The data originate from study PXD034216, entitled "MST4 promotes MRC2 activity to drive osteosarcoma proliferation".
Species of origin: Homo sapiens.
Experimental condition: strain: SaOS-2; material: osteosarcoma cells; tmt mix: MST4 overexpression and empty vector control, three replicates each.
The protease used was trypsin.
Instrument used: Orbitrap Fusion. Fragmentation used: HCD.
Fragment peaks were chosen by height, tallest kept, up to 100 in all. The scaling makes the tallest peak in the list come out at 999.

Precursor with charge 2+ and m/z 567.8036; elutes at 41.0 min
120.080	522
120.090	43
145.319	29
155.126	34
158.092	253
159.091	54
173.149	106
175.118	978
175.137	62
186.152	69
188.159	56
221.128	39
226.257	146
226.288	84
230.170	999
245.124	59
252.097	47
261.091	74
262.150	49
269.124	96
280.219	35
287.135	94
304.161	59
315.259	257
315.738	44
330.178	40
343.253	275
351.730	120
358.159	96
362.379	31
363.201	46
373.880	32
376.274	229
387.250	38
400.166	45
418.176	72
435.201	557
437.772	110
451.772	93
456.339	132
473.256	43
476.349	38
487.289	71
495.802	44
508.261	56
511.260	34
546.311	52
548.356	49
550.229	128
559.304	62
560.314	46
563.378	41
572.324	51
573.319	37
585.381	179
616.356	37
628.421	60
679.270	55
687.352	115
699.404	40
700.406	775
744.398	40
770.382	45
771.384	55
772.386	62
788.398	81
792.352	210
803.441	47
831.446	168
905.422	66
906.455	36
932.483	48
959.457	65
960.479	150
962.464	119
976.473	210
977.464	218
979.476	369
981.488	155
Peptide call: [TMT6plex]-ILEDMER (almost certain, 99%)
PTMs: a TMT 6/10/11-plex tag on the N-terminus; Chemical formula: C45[13C]4H84N11[15N]O16S; Mass error: -2.4 ppm; Explained intensity: 52%; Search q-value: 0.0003; Protein match: UDP-N-acetylhexosamine pyrophosphorylase-like protein 1 (UAP1L1, Q3KQV9); Measured neutral mass: 1133.593 Da; Order not fixed by the main ion series: none
Fragment annotation: 175.118 = y1 | 304.161 = y2 | 435.201 = y3 | 550.229 = y4 | 679.270 = y5 | 792.352 = y6 | 343.253 = b1 | 456.339 = b2 | 585.381 = b3 | 700.406 = b4 | 831.446 = b5 | 158.092 = y1-NH3 | 287.135 = y2-NH3 | 418.176 = y3-NH3 | 315.259 = a1 | 261.091 = int ME | 358.159 = int LED | 230.170 = intact tag